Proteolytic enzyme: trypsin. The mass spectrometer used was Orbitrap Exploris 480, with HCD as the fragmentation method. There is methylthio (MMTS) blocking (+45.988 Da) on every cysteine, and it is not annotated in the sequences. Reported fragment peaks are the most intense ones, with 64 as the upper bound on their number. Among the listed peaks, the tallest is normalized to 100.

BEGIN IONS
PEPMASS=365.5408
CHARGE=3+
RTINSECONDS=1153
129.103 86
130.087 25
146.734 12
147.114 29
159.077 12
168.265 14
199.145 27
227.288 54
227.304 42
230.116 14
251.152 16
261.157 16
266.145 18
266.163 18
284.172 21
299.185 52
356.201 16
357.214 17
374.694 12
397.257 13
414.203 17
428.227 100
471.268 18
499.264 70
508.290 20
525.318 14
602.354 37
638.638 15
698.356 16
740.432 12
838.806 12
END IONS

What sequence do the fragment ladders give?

The precursor's neutral mass is 1093.601 Da, given m/z 365.5408 and charge 3+.

From the C-terminus, the y series, with water plus one proton (19.018) as its origin:
y1 147.114: +128.096 = K
y2 284.172: +137.058 = H
y3 397.257: +113.085 = L/I
y4 525.318: +128.061 = Q
Gap from the last y ion to MH+: 569.29 = an open gap

For the b series, read from the N-terminus and start from a proton (1.007):
b ion 299.185: +298.178 = an open gap
b ion 428.227: +129.042 = E
b ion 499.264: +71.037 = A
b ion 698.356: +199.092 = possibly A + Q
Taking water and the last b ion from MH+ leaves 378.24 = an open gap

Across the two ladders, b 499.264 to the complement of y 525.318: 71.03 = A

Reading, N- to C-terminus: {298.178}EAAQLHK (unresolved stretches are given as masses). L = Leu or Ile.

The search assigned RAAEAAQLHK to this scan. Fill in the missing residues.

RAA accounts for the 298.178 gap (calc. 298.175).
The peptide's calculated mass is 1093.599 Da.

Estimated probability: 0.99
Ions assigned: 428.227 = b4+ | 129.103 = y1-H2O+ | 499.264 = b5+ | 299.185 = b3+ | 147.114 = y1+ | 130.087 = y1-NH3+ | 284.172 = y2+ | 508.290 = y4-NH3+ | 471.268 = a5+ | 266.163 = y2-H2O+ | 251.152 = LH internal | 698.356 = b7+ | 525.318 = y4+ | 397.257 = y3+